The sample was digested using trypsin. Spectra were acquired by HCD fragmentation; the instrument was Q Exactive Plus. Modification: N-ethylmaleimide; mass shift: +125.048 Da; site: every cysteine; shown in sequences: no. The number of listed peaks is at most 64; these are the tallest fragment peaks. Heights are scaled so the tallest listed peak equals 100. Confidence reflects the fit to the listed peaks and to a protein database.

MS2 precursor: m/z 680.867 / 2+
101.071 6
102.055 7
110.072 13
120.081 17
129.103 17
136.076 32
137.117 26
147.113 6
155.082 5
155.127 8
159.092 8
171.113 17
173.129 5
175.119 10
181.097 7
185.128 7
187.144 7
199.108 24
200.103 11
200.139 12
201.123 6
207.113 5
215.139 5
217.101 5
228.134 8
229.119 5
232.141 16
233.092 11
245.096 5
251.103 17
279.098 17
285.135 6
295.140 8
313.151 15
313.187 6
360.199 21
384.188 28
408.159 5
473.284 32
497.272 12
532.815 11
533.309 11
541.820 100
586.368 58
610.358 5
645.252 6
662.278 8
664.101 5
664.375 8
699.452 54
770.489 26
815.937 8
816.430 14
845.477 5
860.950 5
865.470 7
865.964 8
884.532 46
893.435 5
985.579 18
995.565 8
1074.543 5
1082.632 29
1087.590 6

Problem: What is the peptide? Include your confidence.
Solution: YDPTNAILLQGR
Probability correct: 99%
Close rivals: -

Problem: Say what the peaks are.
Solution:
y1: 175.119
y2: 232.141
y3: 360.199
y4: 473.284
y5: 586.368
y6: 699.452
y7: 770.489
y8: 884.532
y9: 985.579
y10: 1082.632
y10^2+: 541.820
b2: 279.098
b6: 662.278
y10-H2O^2+: 532.815
y10-NH3^2+: 533.309
b6-NH3: 645.252
a2: 251.103
internal PT-CO: 171.113
internal PT-H2O: 181.097
internal AI: 185.128
internal PT: 199.108
internal PTN-H2O: 295.140
internal PTN: 313.151
internal PTNA: 384.188
internal PTNAI: 497.272
internal PTNAIL: 610.358
imm Q: 101.071
imm Y: 136.076

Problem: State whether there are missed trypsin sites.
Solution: None were missed.